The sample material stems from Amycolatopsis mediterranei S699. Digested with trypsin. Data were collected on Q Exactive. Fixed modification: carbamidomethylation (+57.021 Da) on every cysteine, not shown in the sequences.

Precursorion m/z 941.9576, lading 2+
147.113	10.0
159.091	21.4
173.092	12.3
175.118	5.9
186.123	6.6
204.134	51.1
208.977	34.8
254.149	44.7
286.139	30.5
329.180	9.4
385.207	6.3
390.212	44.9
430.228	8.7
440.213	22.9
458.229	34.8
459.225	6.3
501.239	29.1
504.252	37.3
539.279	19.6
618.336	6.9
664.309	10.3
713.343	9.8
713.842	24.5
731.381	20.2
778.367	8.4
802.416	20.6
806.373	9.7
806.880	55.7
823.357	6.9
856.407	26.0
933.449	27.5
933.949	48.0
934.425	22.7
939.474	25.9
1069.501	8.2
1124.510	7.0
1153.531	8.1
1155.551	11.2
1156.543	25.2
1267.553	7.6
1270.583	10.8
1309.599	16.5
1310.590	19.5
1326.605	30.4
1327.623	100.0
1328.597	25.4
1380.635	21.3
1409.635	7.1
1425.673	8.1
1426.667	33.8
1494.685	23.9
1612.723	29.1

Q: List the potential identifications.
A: ATVGEVGNSEHANINWGK
Conf.: 0.99

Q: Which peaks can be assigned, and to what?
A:
147.113  y1
204.134  y2
390.212  y3
504.252  y4
731.381  y6
802.416  y7
939.474  y8
1155.551  y10
1326.605  y12
1425.673  y13
713.343  y13++
806.373  y15++
173.092  b2
329.180  b4
458.229  b5
186.123  y2-H2O
1309.599  y12-NH3
254.149  b3-H2O
440.213  b5-H2O
539.279  b6-H2O
430.228  a5
933.449  precursor-NH3++
286.139  internal-VGE
385.207  internal-VGEV
159.091  imm(W)
933.949  precursor-NH3++ 13C

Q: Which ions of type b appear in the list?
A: b2, b4 and b5.